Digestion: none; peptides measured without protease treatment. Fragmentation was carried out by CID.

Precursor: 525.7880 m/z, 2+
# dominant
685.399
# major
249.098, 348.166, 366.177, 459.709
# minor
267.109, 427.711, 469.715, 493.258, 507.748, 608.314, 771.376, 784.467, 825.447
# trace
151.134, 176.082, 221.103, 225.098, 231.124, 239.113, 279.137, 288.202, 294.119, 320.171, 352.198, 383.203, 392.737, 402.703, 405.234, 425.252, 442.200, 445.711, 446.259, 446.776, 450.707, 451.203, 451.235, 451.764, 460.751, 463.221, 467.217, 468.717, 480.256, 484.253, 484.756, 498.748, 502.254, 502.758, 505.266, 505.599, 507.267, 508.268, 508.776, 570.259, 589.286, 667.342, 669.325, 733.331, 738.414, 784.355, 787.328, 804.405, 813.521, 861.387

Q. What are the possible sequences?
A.
  EHVPNSVRL, almost certain

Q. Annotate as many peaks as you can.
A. y(2) 288.20 | y(6) 685.40 | y(7) 784.47 | y(7)²⁺ 392.74 | b(2) 267.11 | b(3) 366.18 | b(2)-H2O 249.10 | b(3)-H2O 348.17 | b(8)-H2O²⁺ 451.24 | a(2) 239.11
Probably co-isolated: SHSELIHNL, charge 2, m/z 525.27; its peaks: b(2) 225.10 | y(3) 383.20 | b(6) 667.34 | y(6) 738.41 | y(7) 825.45